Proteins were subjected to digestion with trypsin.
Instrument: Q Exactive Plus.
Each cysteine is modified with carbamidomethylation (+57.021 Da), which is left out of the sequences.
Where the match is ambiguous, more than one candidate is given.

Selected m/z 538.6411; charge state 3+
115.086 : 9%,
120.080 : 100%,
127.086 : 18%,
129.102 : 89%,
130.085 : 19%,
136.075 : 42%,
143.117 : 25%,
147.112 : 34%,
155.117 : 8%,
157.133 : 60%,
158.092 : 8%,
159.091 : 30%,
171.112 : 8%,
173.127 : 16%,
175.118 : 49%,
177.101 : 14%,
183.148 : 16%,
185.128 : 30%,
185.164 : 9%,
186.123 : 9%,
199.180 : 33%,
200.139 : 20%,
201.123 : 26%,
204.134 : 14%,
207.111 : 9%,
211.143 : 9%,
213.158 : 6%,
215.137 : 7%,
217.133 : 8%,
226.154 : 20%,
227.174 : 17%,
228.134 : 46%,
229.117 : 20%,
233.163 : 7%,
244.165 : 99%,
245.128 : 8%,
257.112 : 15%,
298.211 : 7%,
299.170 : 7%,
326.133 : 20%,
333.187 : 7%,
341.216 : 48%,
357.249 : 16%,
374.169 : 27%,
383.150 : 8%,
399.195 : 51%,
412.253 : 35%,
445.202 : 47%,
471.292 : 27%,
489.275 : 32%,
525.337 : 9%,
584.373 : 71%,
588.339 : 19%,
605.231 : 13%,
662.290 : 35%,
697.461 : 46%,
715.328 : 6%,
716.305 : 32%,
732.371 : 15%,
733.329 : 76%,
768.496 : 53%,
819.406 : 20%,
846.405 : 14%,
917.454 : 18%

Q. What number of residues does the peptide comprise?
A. Residues: 14.

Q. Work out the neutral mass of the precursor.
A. 1612.901 Da, i.e. (m/z − 1.00728) × 3.

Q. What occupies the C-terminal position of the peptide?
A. K, lysine.

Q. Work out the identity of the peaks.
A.
imm F	120.080
y1-H2O	129.102
y1-NH3	130.085
y1	147.112
y2-H2O	226.154
y2	244.165
internal-IAI	298.211
internal-IIN	341.216
y3	357.249
internal-PFE	374.169
internal-AIIN	412.253
y4	471.292
y5	584.373
b5	662.290
y6	697.461
b6-H2O	715.328
b6-NH3	716.305
b6	733.329
y7	768.496
b7	846.405
b8	917.454

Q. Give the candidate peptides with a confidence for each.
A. KCPFEAIAIINLPK
Certainty: almost certain

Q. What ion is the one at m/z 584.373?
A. The peak at m/z 584.373 is assigned to y5, which represents the last 5 residues (INLPK), charge 1+.

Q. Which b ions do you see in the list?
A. b5, b6, b7 and b8.